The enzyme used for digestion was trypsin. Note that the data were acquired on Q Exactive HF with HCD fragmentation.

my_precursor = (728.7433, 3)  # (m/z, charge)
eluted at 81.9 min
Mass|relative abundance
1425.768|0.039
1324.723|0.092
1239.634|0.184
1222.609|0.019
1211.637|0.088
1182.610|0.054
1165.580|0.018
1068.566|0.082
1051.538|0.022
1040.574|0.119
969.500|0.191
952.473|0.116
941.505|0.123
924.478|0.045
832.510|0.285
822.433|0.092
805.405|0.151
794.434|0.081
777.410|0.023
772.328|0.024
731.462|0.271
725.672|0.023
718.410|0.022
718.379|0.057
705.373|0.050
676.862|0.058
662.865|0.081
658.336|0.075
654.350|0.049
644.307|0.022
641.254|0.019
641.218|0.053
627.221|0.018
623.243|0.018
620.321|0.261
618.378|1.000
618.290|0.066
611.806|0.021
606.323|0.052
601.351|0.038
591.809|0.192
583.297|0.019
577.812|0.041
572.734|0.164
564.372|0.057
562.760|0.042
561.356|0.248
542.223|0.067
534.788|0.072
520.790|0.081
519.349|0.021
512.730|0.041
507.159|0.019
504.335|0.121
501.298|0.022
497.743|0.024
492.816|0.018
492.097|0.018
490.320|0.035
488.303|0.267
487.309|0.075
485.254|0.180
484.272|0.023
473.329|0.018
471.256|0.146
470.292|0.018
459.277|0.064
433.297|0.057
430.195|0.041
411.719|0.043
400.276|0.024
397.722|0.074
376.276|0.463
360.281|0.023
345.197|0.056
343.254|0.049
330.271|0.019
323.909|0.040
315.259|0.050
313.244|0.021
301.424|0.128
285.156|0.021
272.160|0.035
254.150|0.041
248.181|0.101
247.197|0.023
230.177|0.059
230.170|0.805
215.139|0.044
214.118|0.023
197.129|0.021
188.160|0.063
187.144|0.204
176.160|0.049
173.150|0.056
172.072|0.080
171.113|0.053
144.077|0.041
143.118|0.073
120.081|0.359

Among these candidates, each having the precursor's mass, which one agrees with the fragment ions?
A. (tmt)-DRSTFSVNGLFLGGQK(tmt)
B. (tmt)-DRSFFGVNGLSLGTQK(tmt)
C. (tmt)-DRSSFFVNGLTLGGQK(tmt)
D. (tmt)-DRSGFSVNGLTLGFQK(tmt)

C, (tmt)-DRSSFFVNGLTLGGQK(tmt).

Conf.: almost certain, 99%
Fragment matches: y1 = 376.276 | y2 = 504.335 | y3 = 561.356 | y4 = 618.378 | y5 = 731.462 | y6 = 832.510 | b1 = 345.197 | b2 = 501.298 | b5 = 822.433 | b5^2 = 411.719 | b6 = 969.500 | b6^2 = 485.254 | b7 = 1068.566 | b7^2 = 534.788 | b8 = 1182.610 | b8^2 = 591.809 | b9 = 1239.634 | b9^2 = 620.321 | b10^2 = 676.862 | y2-17 = 487.309 | y4-17 = 601.351 | b2-17 = 484.272 | b4-17 = 658.336 | b5-17 = 805.405 | b6-17 = 952.473 | b7-17 = 1051.538 | b8-17 = 1165.580 | b8-17^2 = 583.297 | b9-17 = 1222.609 | b9-17^2 = 611.806 | b11-18^2 = 718.379 | a5 = 794.434 | a6 = 941.505 | a7 = 1040.574 | a9 = 1211.637 | internal GL-28 = 143.118 | internal NG-28 = 144.077 | internal GL = 171.113 | internal NG = 172.072 | internal LT-28 = 187.144 | internal LT-18 = 197.129 | internal VN = 214.118 | internal LT = 215.139 | internal GLT-18 = 254.150 | internal GLT = 272.160 | internal NGL = 285.156 | immonium F = 120.081 | cleaved tag = 230.170